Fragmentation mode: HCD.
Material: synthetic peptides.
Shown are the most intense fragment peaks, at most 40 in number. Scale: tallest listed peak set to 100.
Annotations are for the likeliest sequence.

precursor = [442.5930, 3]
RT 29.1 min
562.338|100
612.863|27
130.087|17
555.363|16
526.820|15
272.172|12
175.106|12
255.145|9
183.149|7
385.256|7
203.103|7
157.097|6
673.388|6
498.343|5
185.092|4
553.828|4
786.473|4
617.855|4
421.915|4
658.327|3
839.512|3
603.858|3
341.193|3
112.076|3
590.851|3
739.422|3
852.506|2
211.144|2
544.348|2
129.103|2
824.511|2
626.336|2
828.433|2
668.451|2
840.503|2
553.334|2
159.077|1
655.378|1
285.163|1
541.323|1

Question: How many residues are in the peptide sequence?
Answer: The peptide has 13 residues.

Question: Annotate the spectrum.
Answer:
a2: 175.106
int IP-CO: 183.149
b2-H2O: 185.092
b2: 203.103
int IP: 211.144
y2-NH3: 255.145
y2: 272.172
y3: 385.256
y4: 498.343
y10 2+: 526.820
y11-NH3 2+: 553.828
y5: 555.363
y11 2+: 562.338
y12-H2O 2+: 603.858
y12 2+: 612.863
b7: 658.327
y6: 668.451
b9: 828.433
y8: 839.512

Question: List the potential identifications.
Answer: TTAGRGNLGLIPR
Confidence: secure, 99%

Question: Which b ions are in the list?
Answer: b2, b7 and b9.

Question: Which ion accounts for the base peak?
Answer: The ion y11 2+ gives the peak at m/z 562.338; it corresponds to the last 11 residues (AGRGNLGLIPR), charge 2+.